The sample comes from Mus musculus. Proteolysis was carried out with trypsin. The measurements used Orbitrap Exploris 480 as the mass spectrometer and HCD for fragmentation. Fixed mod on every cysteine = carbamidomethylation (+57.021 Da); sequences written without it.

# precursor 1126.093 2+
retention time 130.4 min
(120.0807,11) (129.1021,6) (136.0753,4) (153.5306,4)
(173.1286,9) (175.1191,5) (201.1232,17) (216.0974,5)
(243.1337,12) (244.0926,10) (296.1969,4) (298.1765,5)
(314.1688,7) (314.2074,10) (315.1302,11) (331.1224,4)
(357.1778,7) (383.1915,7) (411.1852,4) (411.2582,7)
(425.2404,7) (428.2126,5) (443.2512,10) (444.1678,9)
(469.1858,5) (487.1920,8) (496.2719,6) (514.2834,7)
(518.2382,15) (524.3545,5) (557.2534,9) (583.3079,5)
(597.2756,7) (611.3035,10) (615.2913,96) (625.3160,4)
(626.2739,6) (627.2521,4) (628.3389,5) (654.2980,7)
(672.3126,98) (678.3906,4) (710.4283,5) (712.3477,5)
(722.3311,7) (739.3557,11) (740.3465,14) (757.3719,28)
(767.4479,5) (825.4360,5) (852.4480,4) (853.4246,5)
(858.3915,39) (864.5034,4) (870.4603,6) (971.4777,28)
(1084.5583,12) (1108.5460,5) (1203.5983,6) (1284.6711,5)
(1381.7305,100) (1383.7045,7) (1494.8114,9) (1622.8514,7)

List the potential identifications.
SLLEANEIPSLILWGPPGCGK, probability 99%

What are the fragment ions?
129.10 = y1-H2O+; 173.13 = a2+; 201.12 = b2+; 216.10 = int. NE-CO; 243.13 = int. LE; 244.09 = int. NE; 296.20 = b3-H2O+; 298.18 = int. IPS; 314.17 = int. LEA; 314.21 = b3+; 315.13 = int. EAN; 357.18 = int. NEI; 411.26 = int. IPSL; 425.24 = b4-H2O+; 428.21 = int. LEAN; 443.25 = b4+; 469.19 = int. PPGCG; 496.27 = b5-H2O+; 514.28 = b5+; 518.24 = y5+; 611.30 = b6-NH3+; 615.29 = y6+; 672.31 = y7+; 739.36 = b7-H2O+; 740.35 = b7-NH3+; 757.37 = b7+; 852.45 = b8-H2O+; 853.42 = b8-NH3+; 858.39 = y8+; 870.46 = b8+; 971.48 = y9+; 1084.56 = y10+; 1284.67 = y12+; 1381.73 = y13+; 1494.81 = y14+

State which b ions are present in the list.
b2, b3, b4, b5, b7 and b8.